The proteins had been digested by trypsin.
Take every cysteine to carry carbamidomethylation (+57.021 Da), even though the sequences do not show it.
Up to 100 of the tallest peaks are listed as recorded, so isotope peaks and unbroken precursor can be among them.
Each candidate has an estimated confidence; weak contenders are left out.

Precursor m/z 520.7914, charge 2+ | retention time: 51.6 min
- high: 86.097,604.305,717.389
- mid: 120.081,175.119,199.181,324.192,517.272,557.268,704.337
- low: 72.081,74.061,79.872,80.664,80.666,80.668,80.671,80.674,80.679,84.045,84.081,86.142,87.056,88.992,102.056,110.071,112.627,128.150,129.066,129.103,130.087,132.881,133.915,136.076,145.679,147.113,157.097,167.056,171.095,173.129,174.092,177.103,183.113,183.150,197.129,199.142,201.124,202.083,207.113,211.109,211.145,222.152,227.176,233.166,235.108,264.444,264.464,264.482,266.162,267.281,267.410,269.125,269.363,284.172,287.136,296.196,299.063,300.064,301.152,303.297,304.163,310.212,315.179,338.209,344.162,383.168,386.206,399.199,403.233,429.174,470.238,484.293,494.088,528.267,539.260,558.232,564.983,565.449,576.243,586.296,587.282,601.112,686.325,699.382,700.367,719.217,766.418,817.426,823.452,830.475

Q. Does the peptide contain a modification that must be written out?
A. Yes; cyclisation to pyroglutamate on the N-terminus.

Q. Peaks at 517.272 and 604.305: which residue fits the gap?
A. The separation is 87.033, consistent with serine (S) at residue mass 87.032.

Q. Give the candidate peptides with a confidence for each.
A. (pyro)-QVIISNVER
Estimated probability: 99%
Runners-up: none close

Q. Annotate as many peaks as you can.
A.
- 72.081: immonium V
- 84.045: a1
- 86.097: immonium L/I
- 87.056: immonium N
- 102.056: immonium E
- 173.129: internal-IS-CO
- 175.119: y1
- 183.113: a2
- 199.181: internal-II-CO
- 201.124: internal-IS
- 202.083: internal-SN
- 211.109: b2
- 227.176: internal-II
- 287.136: y2-NH3
- 296.196: a3
- 301.152: internal-SNV
- 304.163: y2
- 324.192: b3
- 386.206: y3-NH3
- 403.233: y3
- 517.272: y4
- 586.296: y5-H2O
- 587.282: y5-NH3
- 604.305: y5
- 699.382: y6-H2O
- 700.367: y6-NH3
- 717.389: y6
- 830.475: y7